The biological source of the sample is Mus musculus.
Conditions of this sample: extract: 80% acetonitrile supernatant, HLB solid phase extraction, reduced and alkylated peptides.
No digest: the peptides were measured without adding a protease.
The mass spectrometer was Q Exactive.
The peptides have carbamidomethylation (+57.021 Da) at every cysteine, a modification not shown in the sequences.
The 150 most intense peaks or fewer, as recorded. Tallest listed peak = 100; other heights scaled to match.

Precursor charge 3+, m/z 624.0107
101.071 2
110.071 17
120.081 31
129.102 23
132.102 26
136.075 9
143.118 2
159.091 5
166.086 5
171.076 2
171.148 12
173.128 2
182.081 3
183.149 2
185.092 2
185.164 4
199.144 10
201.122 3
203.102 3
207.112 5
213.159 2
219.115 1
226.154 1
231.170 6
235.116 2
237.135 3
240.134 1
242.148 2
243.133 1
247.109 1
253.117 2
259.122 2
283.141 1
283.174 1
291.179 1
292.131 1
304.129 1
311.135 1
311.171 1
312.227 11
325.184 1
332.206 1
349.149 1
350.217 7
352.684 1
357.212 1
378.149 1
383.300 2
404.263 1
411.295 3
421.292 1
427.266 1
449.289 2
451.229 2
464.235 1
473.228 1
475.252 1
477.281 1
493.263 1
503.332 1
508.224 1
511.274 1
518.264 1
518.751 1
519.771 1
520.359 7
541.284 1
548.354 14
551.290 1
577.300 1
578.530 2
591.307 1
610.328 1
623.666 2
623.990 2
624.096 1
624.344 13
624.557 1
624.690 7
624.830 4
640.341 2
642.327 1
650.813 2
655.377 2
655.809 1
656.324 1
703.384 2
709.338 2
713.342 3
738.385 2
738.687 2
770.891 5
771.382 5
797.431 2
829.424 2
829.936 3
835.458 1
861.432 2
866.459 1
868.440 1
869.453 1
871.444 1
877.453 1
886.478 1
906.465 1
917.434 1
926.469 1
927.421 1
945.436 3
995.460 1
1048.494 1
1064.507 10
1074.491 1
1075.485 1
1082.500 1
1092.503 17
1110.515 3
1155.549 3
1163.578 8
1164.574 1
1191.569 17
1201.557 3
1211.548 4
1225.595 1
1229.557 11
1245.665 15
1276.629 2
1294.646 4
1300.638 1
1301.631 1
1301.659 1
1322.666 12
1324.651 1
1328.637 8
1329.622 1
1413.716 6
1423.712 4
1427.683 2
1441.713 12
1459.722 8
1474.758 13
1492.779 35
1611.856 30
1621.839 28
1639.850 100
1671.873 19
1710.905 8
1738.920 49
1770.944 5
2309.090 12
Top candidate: VVLVHPGGGSTSRASSFVL
Conf.: 99%
Chemical formula: C83H136N24O25
Theoretical neutral mass: 1869.0108 Da
Error: -0.3 ppm
Explained intensity: 60%
Bond coverage: 9 of 18
Organism: Mus musculus
Measured neutral mass: 1869.010 Da
Stretches of unproven order: P6-S15
Peak identities:
m/z 1639.850: b17
m/z 1738.920: b18
m/z 1492.779: b16
m/z 120.081: immonium F
m/z 1611.856: a17
m/z 1621.839: b17-H2O
m/z 132.102: y1
m/z 1671.873: y17
m/z 110.071: immonium H
m/z 548.354: b5
m/z 1474.758: b16-H2O
m/z 171.148: a2
m/z 1322.666: y14
m/z 1441.713: y15-H2O
m/z 312.227: b3
m/z 199.144: b2
m/z 1459.722: y15
m/z 350.217: int. LVH
m/z 520.359: a5
m/z 231.170: y2
m/z 770.891: y16-H2O(2+)
m/z 771.382: y16-NH3(2+)
m/z 1770.944: y18
m/z 411.295: b4
m/z 237.135: int. VH
m/z 449.289: int. VLVH
m/z 235.116: int. HP
m/z 703.384: b15(2+)
m/z 213.159: y2-H2O
m/z 738.385: b16-NH3(2+)
m/z 383.300: a4
m/z 475.252: y9-H2O(2+)